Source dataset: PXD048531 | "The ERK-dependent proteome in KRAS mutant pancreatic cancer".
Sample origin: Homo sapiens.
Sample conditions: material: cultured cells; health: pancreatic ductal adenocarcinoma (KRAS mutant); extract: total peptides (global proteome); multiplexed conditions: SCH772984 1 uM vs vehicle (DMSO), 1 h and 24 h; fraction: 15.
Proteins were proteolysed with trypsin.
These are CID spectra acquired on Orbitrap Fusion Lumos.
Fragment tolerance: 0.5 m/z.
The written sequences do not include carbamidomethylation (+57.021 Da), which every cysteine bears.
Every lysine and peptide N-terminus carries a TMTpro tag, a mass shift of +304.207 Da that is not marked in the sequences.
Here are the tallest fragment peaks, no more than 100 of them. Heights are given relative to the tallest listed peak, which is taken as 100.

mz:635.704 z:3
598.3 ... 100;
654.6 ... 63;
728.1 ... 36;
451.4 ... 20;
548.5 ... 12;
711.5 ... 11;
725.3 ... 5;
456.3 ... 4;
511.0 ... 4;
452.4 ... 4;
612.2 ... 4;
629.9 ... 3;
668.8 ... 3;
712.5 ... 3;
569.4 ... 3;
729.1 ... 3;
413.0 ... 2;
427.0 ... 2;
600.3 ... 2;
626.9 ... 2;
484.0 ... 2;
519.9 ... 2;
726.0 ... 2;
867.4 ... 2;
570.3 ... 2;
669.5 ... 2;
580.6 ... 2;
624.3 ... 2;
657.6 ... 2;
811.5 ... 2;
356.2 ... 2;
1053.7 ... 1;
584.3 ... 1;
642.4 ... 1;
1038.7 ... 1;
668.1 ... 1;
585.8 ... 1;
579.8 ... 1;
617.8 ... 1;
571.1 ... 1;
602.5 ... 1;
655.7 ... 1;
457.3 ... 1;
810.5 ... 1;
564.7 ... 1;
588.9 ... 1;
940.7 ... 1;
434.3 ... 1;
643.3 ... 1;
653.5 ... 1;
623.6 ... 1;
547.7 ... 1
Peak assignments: y1 +K (451.4), y2 +F (598.3), y3 +I (711.5), y6^2 +VGV (484.0), b7^2 (519.9), b8^2 +G (548.5), b10^2 +VI (654.6), b11^2 +F (728.1), y10-18^2 (668.8), b7-18^2 (511.0), prec-18^3 (629.9), y1+i (452.4), y3+i (712.5)
Leading candidate: VFGEDSVGVIFK
Est. probability: 99%
Calculated monoisotopic mass: 1904.0904 Da
Explained intensity: 79%
Cleavages seen: 6 of 11
Taxon: Homo sapiens